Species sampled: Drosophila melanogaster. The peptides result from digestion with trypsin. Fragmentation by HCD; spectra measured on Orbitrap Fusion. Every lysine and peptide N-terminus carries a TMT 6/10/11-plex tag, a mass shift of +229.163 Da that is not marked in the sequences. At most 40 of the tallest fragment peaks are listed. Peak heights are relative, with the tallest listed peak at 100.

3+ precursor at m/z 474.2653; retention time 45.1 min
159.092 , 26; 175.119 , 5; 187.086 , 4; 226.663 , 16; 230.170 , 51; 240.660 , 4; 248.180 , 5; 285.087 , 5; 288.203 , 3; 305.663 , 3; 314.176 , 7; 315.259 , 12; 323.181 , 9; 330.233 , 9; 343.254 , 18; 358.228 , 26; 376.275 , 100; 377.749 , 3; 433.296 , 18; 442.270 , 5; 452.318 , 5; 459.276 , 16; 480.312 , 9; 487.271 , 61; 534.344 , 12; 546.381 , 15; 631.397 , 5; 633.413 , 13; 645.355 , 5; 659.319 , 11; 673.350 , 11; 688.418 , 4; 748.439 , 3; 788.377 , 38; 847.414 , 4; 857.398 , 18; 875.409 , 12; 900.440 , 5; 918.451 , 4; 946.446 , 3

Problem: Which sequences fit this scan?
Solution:
  QEWDSAVK, 0.99

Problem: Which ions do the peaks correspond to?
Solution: 376.275 y1 +K, 546.381 y3 +AV, 633.413 y4 +S, 748.439 y5 +D, 358.228 b1 +Q, 487.271 b2 +E, 673.350 b3 +W, 788.377 b4 +D, 875.409 b5 +S, 946.446 b6 +A, 857.398 b5-H2O, 330.233 a1, 459.276 a2, 645.355 a3, 847.414 a5, 918.451 a6, 159.092 immonium W, 230.170 intact tag

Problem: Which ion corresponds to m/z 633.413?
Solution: m/z 633.413 is due to y4, that is, the last 4 residues (SAVK), charge 1+.

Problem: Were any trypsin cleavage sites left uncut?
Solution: It has none.